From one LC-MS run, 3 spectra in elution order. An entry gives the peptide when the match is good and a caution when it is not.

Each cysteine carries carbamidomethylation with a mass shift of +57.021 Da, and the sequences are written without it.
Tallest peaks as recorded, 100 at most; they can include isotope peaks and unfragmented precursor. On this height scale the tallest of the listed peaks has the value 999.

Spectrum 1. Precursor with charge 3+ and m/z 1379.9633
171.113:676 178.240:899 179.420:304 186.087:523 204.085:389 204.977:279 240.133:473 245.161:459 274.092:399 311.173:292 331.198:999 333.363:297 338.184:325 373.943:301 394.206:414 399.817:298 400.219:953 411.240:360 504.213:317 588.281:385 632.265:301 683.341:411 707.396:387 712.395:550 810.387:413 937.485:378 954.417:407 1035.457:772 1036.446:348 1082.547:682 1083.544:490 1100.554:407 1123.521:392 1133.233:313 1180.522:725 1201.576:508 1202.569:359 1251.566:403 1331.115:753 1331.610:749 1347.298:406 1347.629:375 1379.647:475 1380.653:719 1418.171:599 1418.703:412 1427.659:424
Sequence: unassigned

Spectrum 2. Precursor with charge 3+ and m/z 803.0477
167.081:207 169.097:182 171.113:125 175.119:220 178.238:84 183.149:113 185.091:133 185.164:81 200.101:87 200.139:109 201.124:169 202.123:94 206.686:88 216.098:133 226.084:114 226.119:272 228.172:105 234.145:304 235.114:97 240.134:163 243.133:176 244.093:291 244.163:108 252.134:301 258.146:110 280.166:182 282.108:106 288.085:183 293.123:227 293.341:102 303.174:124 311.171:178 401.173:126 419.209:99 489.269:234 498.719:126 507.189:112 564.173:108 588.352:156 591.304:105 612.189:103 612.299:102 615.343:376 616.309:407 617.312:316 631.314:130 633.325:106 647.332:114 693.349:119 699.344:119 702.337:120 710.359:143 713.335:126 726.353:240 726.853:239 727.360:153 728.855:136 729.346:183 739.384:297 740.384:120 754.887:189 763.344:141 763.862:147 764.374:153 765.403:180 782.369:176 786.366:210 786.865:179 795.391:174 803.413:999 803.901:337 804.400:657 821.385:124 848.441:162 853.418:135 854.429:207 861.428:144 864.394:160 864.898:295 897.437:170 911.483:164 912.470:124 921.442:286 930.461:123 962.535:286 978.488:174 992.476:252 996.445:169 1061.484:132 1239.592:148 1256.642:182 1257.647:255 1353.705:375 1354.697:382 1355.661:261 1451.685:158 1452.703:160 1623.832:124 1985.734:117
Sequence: no reliable match

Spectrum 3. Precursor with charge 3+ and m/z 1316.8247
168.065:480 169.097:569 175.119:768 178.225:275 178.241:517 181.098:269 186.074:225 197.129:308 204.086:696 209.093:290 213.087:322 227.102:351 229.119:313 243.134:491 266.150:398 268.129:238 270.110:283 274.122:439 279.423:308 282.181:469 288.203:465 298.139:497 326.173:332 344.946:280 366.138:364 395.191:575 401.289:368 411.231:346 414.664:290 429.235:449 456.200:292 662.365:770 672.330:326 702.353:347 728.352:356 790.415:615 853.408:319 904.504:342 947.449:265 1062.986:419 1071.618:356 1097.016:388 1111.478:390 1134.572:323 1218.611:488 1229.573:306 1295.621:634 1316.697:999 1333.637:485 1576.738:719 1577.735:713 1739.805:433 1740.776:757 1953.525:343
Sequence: unassigned

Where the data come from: Species of origin: Mus musculus. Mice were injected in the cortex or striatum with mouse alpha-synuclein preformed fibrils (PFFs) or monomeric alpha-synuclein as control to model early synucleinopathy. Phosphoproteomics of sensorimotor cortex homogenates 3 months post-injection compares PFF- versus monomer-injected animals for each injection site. Sample conditions: strain: C57; material: sensorimotor cortex homogenate; treatment: monomeric alpha-synuclein (control); time: 3 months post-injection; extract: phosphopeptide enrichment (PolyMAC). Proteins were digested with trypsin. Instrument and fragmentation method: Orbitrap Fusion Lumos, HCD.